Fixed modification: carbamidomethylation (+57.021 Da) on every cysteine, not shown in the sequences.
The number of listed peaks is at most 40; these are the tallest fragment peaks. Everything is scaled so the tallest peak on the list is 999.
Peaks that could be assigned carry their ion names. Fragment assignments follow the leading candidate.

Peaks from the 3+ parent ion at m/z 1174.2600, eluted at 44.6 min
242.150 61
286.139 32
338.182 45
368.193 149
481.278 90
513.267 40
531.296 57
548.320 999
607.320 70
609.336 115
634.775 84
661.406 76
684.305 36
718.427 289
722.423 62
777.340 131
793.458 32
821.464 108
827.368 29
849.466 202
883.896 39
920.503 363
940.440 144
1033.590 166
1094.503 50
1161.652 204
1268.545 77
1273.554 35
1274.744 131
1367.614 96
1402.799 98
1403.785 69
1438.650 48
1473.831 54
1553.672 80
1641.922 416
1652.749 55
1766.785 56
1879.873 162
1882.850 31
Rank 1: no peptide assigned

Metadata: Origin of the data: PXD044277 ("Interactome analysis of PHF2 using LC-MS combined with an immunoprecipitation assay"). The analysed material came from Homo sapiens. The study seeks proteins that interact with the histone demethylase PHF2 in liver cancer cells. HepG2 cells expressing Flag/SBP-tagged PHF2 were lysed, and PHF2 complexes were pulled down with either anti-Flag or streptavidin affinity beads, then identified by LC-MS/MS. Sample details: strain: HepG2; material: cells; genotype: overexpression of Flag/SBP-tagged PHF2; extract: streptavidin affinity pull-down; treatment: bait: Flag/SBP-PHF2. Protease: trypsin. Run on Q Exactive, fragmented with HCD.